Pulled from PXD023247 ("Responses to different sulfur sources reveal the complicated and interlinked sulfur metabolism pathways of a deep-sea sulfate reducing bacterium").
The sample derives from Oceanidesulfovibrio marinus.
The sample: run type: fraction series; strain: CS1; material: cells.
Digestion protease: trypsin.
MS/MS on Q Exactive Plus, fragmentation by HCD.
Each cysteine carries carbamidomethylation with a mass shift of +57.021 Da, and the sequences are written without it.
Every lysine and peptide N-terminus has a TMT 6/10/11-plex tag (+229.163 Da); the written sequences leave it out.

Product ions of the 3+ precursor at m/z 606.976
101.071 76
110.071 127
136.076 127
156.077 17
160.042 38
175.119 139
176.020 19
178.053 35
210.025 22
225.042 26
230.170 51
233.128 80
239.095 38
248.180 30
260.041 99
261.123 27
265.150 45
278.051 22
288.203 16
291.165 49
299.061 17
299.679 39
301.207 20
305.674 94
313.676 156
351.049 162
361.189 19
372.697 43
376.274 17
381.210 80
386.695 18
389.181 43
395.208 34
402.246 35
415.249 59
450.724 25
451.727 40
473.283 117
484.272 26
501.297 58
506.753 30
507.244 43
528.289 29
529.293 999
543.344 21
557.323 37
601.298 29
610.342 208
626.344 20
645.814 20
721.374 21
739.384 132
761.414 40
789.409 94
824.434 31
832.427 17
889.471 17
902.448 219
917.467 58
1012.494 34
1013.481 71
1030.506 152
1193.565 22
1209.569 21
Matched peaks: imm Q (101.071), imm H (110.071), imm Y (136.076), y1+ (175.119), tag ion (230.170), PY-CO internal (233.128), PY internal (261.123), y2+ (288.203), b1+ (301.207), y5++ (305.674), y6-H2O++ (361.189), PYQ internal (389.181), y3+ (402.246), b3+ (415.249), y7++ (451.727), y4+ (473.283), a4+ (501.297), y8-H2O++ (506.753), y8-NH3++ (507.244), b4+ (529.293), precursor-NH3+++ (601.298), y5+ (610.342), b5+ (626.344), y10++ (645.814), y6-H2O+ (721.374), y6+ (739.384), a6+ (761.414), b6+ (789.409), a7+ (889.471), y7+ (902.448), b7+ (917.467), y8-H2O+ (1012.494), y8-NH3+ (1013.481), y8+ (1030.506), y9+ (1193.565), b9+ (1209.569)
Plausible peptides: {"AGGNPYQYEHANIR": 0.99}
Backbone bonds with an ion: 12 of 13; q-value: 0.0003